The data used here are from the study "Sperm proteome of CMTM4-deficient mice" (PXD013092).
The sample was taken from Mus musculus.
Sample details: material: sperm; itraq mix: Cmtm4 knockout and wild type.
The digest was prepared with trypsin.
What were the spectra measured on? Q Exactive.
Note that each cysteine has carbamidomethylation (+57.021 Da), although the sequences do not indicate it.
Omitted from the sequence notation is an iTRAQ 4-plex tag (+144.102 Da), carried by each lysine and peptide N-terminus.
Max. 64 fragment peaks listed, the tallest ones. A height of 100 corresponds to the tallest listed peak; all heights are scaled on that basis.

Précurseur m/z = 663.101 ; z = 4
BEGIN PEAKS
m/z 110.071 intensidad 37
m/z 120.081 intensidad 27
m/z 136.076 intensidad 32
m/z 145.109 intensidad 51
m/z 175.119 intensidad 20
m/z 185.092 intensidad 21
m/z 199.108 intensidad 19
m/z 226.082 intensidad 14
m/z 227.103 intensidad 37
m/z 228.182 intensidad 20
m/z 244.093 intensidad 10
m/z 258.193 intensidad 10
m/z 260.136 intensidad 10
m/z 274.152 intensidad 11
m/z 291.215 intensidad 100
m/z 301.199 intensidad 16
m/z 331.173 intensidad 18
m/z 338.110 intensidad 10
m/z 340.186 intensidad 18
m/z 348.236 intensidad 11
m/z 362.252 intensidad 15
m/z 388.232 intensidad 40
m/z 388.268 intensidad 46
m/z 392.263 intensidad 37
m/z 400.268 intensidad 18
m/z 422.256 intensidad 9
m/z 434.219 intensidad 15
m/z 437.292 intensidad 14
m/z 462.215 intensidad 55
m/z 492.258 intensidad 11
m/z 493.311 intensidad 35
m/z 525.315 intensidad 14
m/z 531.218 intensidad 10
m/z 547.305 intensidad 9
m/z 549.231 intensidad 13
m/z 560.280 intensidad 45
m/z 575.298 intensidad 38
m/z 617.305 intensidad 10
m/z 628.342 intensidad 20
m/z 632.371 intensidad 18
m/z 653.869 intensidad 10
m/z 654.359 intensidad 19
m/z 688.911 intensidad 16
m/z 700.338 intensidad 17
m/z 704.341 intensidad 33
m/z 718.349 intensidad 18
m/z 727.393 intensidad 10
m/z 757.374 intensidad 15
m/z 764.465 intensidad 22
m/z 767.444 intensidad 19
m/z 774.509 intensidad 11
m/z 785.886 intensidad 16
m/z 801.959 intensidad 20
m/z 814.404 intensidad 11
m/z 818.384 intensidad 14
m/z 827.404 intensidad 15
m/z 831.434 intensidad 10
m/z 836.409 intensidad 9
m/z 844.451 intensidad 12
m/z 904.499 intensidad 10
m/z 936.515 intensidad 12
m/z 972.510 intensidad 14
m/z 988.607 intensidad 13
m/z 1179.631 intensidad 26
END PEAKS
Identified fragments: 120.08: imm. F, 145.11: tag ion, 260.14: b(1), 291.22: y(1), 331.17: b(2), 340.19: int. PEL, 388.27: y(2), 434.22: a(3), 437.29: y(5)++, 462.22: b(3), 547.31: a(4), 575.30: b(4), 632.37: y(8)++, 688.91: y(9)++, 704.34: b(5), 774.51: y(4), 801.96: y(11)++, 818.38: b(6), 988.61: y(6)
Rank 1: DAMLENQTPELFQDVNKPK (0.99)
Elemental formula: C108[13C]9H189N28[15N]3O36S
Intensity explained: 39%
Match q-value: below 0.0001
Protein's organism: Mus musculus
Residues the ladder does not order: Q7-T8, P9-E10, F12-Q13, N16-K17